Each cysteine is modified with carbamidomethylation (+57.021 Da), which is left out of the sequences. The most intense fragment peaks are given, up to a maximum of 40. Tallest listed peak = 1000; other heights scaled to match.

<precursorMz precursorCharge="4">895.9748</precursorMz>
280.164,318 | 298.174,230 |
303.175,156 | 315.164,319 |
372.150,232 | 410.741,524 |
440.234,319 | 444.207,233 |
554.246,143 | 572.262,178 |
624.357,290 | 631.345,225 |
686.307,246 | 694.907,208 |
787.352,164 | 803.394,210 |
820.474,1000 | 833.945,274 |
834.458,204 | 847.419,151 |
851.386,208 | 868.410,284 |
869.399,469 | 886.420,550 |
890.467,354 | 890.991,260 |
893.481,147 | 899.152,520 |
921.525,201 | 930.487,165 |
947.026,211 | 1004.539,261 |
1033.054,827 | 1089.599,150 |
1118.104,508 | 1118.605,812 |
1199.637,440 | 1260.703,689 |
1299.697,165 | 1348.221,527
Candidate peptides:
  TVNEQTNVPSIYGIGDILYDKPELTPVAIHAGR	firm, 99%
PTMs: none | Precursor mass error: +3.6 ppm | Share of listed intensity explained: 84%
Interpreted peaks:
280.164,318 = internal PSI-H2O | 298.174,230 = internal PSI |
303.175,156 = y3 | 315.164,319 = b3 |
372.150,232 = internal NEQ | 410.741,524 = y8 2+ |
440.234,319 = y4 | 444.207,233 = b4 |
554.246,143 = unassigned | 572.262,178 = b5 |
624.357,290 = y6 | 631.345,225 = internal PSIYGI |
686.307,246 = unassigned | 694.907,208 = y13 2+ |
787.352,164 = b7 | 803.394,210 = unassigned |
820.474,1000 = y8 | 833.945,274 = y15 2+ |
834.458,204 = unassigned | 847.419,151 = unassigned |
851.386,208 = unassigned | 868.410,284 = b8-H2O |
869.399,469 = b8-NH3 | 886.420,550 = b8 |
890.467,354 = unassigned | 890.991,260 = unassigned |
893.481,147 = unassigned | 899.152,520 = y25 3+ |
921.525,201 = y9 | 930.487,165 = unassigned |
947.026,211 = y17 2+ | 1004.539,261 = y18 2+ |
1033.054,827 = y19 2+ | 1089.599,150 = y20 2+ |
1118.104,508 = y21 2+ | 1118.605,812 = y21 2+ isotope |
1199.637,440 = y22 2+ | 1260.703,689 = y12 |
1299.697,165 = y24 2+ | 1348.221,527 = y25 2+

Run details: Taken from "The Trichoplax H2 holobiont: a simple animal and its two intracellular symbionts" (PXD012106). The biological source of the sample is Trichoplax sp. H2. Sample conditions: material: whole animals. Peptides were produced with trypsin as the protease. Tandem mass spectra were obtained on Q Exactive by means of HCD fragmentation.